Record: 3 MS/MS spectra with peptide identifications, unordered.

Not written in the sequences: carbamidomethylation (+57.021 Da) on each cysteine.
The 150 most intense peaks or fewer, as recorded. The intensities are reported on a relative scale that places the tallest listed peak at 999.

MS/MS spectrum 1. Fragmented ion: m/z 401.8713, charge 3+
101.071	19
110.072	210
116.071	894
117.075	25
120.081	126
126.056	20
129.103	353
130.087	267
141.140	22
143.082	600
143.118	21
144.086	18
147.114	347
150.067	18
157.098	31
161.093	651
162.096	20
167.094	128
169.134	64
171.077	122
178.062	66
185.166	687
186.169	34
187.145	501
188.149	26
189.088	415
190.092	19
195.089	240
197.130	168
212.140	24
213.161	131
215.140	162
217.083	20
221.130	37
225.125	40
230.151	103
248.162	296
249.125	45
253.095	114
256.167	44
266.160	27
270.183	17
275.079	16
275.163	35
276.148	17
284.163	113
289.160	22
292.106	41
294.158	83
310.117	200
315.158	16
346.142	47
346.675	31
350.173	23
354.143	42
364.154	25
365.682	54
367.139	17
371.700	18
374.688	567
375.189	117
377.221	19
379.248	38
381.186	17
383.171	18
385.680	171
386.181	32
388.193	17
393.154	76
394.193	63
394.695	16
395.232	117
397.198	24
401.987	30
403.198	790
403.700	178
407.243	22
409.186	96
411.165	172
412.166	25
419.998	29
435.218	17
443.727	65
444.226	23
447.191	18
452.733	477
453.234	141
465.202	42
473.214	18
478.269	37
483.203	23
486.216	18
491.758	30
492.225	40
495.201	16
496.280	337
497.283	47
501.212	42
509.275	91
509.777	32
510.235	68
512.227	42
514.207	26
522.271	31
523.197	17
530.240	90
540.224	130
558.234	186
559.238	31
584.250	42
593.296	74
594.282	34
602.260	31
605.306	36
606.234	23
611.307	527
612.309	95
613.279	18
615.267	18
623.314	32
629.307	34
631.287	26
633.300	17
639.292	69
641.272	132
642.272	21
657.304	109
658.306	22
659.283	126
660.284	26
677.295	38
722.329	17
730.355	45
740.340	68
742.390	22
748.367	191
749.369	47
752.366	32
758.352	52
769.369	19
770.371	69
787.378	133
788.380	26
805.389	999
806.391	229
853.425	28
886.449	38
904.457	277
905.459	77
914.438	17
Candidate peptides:
1) (ac)-M(ox)KRHEM(ox)VAK (prob. 85%)
Bonds covered: 5 of 8; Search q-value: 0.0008; Measured neutral mass: 1202.592 Da
Peak labels: 110.072 (Imm-H), 129.103 (y(1)-H2O), 130.087 (y(1)-NH3), 147.114 (y(1)), 365.682 (y(6)^2), 435.218 (y(7)-NH3^2), 443.727 (y(7)^2), 444.226 (y(7)^2 iso1), 593.296 (y(5)), 594.282 (b(4)-NH3), 611.307 (b(4)), 612.309 (b(4) iso1), 722.329 (b(5)-H2O), 730.355 (y(6)), 740.340 (b(5)), 886.449 (y(7))

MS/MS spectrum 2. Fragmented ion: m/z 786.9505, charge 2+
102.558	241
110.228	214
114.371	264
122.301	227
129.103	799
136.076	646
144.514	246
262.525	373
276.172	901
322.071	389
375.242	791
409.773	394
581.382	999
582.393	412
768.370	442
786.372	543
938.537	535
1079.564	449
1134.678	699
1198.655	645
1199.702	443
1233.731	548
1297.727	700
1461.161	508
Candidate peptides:
1) FKVLM(ox)TQQPRPVL (prob. 90%)
Bonds covered: 4 of 12; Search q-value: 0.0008; Source protein: H/ACA ribonucleoprotein complex subunit 3 (NOP10, Q9NPE3); Species: Homo sapiens; Measured neutral mass: 1571.886 Da
Peak labels: 276.172 (b(2)), 375.242 (b(3)), 581.382 (y(5)), 938.537 (y(8)), 1198.655 (y(10)), 1233.731 (y(11)-CH4SO), 1297.727 (y(11))

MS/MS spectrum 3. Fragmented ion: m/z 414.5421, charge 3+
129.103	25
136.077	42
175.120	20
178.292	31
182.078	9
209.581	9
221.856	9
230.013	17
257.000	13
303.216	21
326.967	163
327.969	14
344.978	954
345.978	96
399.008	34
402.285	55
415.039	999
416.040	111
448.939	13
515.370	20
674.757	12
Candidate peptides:
1) CKDCYLVKR (prob. 90%)
Bonds covered: 4 of 8; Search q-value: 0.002; Source protein: Large ribosomal subunit protein bL36m (MRPL36, Q9P0J6); Species: Homo sapiens; Measured neutral mass: 1240.604 Da
Peak labels: 136.077 (Imm-Y), 175.120 (y(1)), 303.216 (y(2)), 402.285 (y(3)), 515.370 (y(4))

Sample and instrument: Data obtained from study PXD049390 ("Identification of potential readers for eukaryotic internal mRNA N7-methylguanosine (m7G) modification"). This sample is of Homo sapiens origin. Sample details: strain: HepG2; material: cell lysate; extract: biotinylated RNA probe streptavidin pull-down; fraction: gel band 10. Enzymatic digestion was performed using trypsin. Instrument = Orbitrap Fusion Lumos.